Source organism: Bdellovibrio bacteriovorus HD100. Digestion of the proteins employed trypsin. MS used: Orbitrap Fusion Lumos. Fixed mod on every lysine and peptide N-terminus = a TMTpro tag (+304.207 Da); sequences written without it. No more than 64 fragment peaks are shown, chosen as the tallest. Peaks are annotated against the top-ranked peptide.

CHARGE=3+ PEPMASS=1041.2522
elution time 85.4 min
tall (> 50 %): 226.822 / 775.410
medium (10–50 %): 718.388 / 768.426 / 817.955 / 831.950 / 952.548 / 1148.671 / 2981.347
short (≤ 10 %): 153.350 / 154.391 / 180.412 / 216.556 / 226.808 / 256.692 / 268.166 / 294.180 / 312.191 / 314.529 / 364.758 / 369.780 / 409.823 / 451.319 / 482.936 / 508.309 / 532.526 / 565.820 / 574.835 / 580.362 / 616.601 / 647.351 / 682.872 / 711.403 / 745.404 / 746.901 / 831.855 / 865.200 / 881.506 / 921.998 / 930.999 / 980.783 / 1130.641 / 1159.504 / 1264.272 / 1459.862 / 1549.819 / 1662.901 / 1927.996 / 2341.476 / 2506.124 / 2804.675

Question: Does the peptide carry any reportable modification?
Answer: No, none to report.

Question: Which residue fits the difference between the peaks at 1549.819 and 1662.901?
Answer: Here the gap is 113.082, a match for leucine or isoleucine (L/I) with its residue mass of 113.084.

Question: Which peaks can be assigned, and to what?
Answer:
y1 +K 451.319
y2 +E 580.362
y3 +M 711.403
y4 +G 768.426
y5 +L 881.506
y6 +A 952.548
y8 +PV 1148.671
y8^2+ 574.835
y11 +PTL 1459.862
b3^2+ +YKD 508.309
b4 +D 1130.641
b4^2+ 565.820
b5^2+ +Y 647.351
b6^2+ +A 682.872
b7^2+ +A 718.388
b8^2+ +G 746.901
b9 +G 1549.819
b9^2+ 775.410
b10 +I 1662.901
b10^2+ 831.950
b12^2+ +PT 930.999
b12-H2O^2+ 921.998
int(GIP) 268.166
int(IPT-H2O) 294.180
int(IPT) 312.191

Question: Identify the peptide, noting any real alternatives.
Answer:
- YKDDYAAGGIPTLPVALGMEK	confident

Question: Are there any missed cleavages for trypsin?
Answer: 1, located after K2.

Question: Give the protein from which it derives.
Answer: Protoheme IX farnesyltransferase (ctaB, Q6MR11), residues 185 to 205.